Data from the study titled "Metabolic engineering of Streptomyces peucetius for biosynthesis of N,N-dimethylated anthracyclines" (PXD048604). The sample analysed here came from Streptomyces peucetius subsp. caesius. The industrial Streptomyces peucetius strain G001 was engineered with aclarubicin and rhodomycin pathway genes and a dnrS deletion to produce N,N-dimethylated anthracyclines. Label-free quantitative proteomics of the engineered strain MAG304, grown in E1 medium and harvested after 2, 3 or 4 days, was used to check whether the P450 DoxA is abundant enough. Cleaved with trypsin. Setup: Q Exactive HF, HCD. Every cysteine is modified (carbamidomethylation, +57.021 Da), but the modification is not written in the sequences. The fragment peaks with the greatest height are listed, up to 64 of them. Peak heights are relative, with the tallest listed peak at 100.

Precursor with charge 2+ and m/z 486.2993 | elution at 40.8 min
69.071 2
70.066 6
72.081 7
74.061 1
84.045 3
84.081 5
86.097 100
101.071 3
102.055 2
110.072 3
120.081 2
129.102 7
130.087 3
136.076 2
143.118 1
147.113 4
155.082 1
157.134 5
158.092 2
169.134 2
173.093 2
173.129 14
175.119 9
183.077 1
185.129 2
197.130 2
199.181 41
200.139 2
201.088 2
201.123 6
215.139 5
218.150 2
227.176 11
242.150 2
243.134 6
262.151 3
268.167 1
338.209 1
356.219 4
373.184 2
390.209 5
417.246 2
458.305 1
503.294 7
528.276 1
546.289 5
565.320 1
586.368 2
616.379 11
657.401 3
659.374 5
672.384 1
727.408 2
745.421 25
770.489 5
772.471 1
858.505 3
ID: IIELIQSR (prob. 99%)
Mods: none
Formula: C43H78N12O13
Mass error: +3.0 ppm
Explained intensity: 69%
Bond coverage: 7 of 7
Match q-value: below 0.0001
Order taken from the database: none
Fragment matches: 175.119 = y1; 262.151 = y2; 390.209 = y3; 503.294 = y4; 616.379 = y5; 745.421 = y6; 858.505 = y7; 227.176 = b2; 356.219 = b3; 158.092 = y1-NH3; 373.184 = y3-NH3; 727.408 = y6-H2O; 338.209 = b3-H2O; 199.181 = a2; 215.139 = internal IE-CO; 242.150 = internal IQ; 243.134 = internal IE; 84.045 = E-H2O immonium; 86.097 = L/I immonium; 101.071 = Q immonium; 102.055 = E immonium